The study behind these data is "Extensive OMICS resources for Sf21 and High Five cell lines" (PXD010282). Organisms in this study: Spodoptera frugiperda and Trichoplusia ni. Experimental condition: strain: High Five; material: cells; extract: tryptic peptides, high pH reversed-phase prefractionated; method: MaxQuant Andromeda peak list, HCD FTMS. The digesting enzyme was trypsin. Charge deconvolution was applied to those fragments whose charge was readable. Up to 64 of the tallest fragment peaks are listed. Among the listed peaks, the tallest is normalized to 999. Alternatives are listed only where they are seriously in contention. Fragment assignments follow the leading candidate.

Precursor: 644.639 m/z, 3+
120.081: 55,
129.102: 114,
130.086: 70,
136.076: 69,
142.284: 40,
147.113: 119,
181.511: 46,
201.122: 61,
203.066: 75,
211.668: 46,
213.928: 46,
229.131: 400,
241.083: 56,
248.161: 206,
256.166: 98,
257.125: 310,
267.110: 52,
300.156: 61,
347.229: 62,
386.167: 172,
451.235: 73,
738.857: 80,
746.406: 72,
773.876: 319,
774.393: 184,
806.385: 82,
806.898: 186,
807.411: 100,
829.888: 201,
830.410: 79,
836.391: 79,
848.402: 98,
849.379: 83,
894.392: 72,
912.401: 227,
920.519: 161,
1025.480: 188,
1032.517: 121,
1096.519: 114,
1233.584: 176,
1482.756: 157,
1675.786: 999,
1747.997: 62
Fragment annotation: 147.113 is y1 +K, 248.161 is y2 +T, 347.229 is y3 +V, 912.401 is y8, 1025.480 is y9 +L, 1096.519 is y10 +A, 1233.584 is y11 +H, 773.876 is y14^2 +ALE, 1675.786 is y15 +E, 257.125 is b3 +[Carbamyl]-GGV, 386.167 is b4 +E, 836.391 is b8, 129.102 is y1-H2O, 130.086 is y1-NH3, 848.402 is y8-CH4SO, 894.392 is y8-H2O, 1032.517 is y10-CH4SO, 829.888 is y15-NH3^2, 229.131 is a3, 201.122 is internal-LS, 203.066 is internal-SD, 267.110 is internal-EH, 300.156 is internal-VEA
Matches:
#1 [Carbamyl]-GGVEALEHALSM[Oxidation]ESDVTK, 85%
PTMs: carbamylation on the N-terminus and oxidation on M12
Chemical formula: C79H130N22O32S
Intensity explained: 71%
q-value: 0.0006
Taxon: Trichoplusia ni
Residues whose order the peaks leave open: G1-V3, A5-E7, S11-D15